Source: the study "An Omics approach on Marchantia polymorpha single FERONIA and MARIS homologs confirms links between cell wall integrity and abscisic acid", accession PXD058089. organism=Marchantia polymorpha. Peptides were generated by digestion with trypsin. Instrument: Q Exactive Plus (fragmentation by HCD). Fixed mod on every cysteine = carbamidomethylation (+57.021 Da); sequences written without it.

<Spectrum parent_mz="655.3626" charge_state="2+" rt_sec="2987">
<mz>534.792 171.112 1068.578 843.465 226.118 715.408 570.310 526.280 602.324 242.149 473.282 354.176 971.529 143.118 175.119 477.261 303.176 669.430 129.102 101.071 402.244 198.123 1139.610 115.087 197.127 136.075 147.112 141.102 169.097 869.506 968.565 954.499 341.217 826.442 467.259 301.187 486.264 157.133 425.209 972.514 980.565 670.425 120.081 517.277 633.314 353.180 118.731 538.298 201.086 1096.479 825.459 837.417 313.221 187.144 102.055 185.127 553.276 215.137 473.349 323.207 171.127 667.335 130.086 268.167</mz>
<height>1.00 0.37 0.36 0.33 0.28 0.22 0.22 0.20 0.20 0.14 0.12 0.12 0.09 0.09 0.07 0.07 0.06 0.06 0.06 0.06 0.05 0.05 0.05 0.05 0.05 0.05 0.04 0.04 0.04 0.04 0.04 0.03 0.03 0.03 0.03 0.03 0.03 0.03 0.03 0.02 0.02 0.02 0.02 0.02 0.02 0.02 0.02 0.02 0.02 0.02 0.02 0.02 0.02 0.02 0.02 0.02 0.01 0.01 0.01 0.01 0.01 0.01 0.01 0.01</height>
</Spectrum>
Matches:
1. VAAPQQLEAVQR | secure
Mods: none; Elemental formula: C56H96N18O18; Mass error: -3.3 ppm; Intensity explained: 84%
Fragment matches:
| m/z | ion |
|---|---|
| 175.119 | y(1) |
| 303.176 | y(2) |
| 402.244 | y(3) |
| 473.282 | y(4) |
| 602.324 | y(5) |
| 715.408 | y(6) |
| 843.465 | y(7) |
| 971.529 | y(8) |
| 486.264 | y(8)++ |
| 1068.578 | y(9) |
| 534.792 | y(9)++ |
| 1139.610 | y(10) |
| 570.310 | y(10)++ |
| 171.112 | b(2) |
| 242.149 | b(3) |
| 467.259 | b(5) |
| 825.459 | y(7)-H2O |
| 826.442 | y(7)-NH3 |
| 954.499 | y(8)-NH3 |
| 477.261 | y(8)-H2O++ |
| 526.280 | y(9)-NH3++ |
| 143.118 | a(2) |
| 141.102 | int AP-CO |
| 169.097 | int AP |
| 198.123 | int PQ-CO |
| 201.086 | int EA |
| 226.118 | int PQ |
| 354.176 | int PQQ |
| 667.335 | int PQQLEA |
| 101.071 | imm. Q |
| 102.055 | imm. E |